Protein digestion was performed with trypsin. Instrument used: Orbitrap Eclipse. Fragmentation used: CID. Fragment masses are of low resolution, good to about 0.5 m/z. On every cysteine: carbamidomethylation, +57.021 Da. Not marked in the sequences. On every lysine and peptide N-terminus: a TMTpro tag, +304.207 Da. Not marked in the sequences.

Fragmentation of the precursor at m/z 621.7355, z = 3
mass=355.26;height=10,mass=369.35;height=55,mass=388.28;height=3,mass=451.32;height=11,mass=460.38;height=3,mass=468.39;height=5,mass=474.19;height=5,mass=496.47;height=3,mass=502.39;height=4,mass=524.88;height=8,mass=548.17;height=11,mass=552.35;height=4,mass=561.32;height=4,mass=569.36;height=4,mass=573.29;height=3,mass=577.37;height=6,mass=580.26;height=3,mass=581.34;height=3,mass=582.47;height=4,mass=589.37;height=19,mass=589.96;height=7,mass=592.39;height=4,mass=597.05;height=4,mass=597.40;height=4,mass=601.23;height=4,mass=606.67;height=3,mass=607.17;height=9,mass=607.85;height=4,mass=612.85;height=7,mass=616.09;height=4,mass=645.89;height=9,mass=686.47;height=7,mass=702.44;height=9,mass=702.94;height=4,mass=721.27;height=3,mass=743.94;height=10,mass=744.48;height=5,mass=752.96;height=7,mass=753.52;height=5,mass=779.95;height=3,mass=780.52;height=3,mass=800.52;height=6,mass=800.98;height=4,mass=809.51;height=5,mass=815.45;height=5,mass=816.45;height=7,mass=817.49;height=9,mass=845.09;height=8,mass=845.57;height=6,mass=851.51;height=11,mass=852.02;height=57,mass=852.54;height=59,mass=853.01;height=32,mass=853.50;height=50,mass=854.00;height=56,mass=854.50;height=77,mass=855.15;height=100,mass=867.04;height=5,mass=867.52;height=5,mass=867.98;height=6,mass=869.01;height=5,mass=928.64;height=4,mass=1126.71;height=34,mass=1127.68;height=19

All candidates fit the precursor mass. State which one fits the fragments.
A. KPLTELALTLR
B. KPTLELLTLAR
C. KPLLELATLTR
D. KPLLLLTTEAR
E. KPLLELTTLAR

B

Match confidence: very high
Fragment matches: b1 2+ 369.35; y4 460.38; y5 573.29; b5 2+ 589.37; b6 2+ 645.89; y6 686.47; b7 2+ 702.44; b8-H2O 2+ 743.94; b8 2+ 752.96; b9 2+ 809.51; y7 815.45; b2-NH3 817.49; b10 2+ 845.09; y8 928.64; y10 1126.71; y10 iso1 1127.68